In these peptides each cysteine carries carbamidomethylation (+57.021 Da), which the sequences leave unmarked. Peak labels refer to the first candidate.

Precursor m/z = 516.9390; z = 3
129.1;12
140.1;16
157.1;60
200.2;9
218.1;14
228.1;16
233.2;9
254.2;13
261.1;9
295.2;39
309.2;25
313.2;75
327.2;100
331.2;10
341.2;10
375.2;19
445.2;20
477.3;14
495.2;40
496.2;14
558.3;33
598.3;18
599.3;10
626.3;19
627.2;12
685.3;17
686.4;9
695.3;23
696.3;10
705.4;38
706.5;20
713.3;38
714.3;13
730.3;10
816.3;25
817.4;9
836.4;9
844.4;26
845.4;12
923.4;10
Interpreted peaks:
218.1 y2+ +AK
331.2 y3+ +I
445.2 y4+ +N
558.3 y5+ +L
705.4 y6+ +F
836.4 y7+ +M
923.4 y8+ +S
254.2 b2+ +RP
495.2 b5+ +GPS
626.3 b6+ +M
713.3 b7+ +S
844.4 b8+ +M
200.2 y2-H2O+
313.2 y3-H2O+
477.3 b5-H2O+
695.3 b7-H2O+
598.3 a6+
129.1 a1+ or y1-H2O+
696.3 b7-H2O+ isotope
706.5 y6+ isotope
714.3 b7+ isotope
845.4 b8+ isotope
Putative peptide: RPGPSMSMFLNIAK [very high]
Modifications: none; Elemental formula: C68H113N19O18S2; Calculated mass: 1547.7952 Da; Precursor mass error: -0.0 ppm; Share of listed intensity explained: 54%; Bond coverage: 9 of 13; Organism: Trichodesmium erythraeum; Measured neutral mass: 1547.795 Da

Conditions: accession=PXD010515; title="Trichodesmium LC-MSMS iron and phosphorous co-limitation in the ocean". The sample was prepared from Trichodesmium erythraeum IMS101. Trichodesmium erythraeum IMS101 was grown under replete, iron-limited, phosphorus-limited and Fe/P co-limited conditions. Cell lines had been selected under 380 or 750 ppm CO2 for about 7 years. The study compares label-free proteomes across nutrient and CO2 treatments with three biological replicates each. Sample details: strain: IMS101. Digested with trypsin. The instrument was Orbitrap Fusion. MS2 resolution: low (0.5 m/z tolerance).